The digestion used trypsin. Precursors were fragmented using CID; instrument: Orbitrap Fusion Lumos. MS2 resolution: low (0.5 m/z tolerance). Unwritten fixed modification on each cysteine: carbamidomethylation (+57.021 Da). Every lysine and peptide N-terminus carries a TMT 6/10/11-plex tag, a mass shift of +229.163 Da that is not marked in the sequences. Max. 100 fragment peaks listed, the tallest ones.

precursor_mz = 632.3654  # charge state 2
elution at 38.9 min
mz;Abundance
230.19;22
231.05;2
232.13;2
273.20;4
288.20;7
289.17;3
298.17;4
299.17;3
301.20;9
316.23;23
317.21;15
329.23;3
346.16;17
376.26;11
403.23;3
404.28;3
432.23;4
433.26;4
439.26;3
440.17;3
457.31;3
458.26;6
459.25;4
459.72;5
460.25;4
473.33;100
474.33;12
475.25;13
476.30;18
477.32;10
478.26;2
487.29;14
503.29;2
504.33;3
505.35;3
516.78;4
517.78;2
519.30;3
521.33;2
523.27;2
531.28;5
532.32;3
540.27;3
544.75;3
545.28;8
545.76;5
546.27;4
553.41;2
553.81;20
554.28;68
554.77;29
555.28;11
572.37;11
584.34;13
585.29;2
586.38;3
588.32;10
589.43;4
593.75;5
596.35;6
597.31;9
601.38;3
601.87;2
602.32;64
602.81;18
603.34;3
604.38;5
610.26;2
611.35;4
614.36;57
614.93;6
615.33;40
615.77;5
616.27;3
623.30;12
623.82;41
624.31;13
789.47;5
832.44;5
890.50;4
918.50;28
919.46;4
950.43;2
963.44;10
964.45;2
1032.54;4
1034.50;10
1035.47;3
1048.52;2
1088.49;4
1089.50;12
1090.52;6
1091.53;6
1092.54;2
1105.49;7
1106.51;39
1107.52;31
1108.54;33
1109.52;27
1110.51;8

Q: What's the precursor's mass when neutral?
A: 1262.716 Da, calculated as (m/z − 1.00728) × 2.

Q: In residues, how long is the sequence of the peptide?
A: The peptide has 7 residues.

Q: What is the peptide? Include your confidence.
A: AMKENGR
Reliability: high, 99%

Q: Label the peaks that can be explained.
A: y(3) (346.16), y(4) (475.25), y(5) (832.44), y(6) (963.44), b(1) (301.20), b(2) (432.23), b(3) (789.47), b(4) (918.50), b(5) (1032.54), b(6) (1089.50), b(6)++ (545.28), y(3)-NH3 (329.23), a(1) (273.20), prec-H2O++ (623.82), b(4) M+1 (919.46), y(6) M+1 (964.45), b(6) M+1 (1090.52)

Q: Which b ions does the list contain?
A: b1, b2, b3, b4, b5 and b6.

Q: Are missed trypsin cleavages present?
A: No cut occurred after K3, so the count is 1.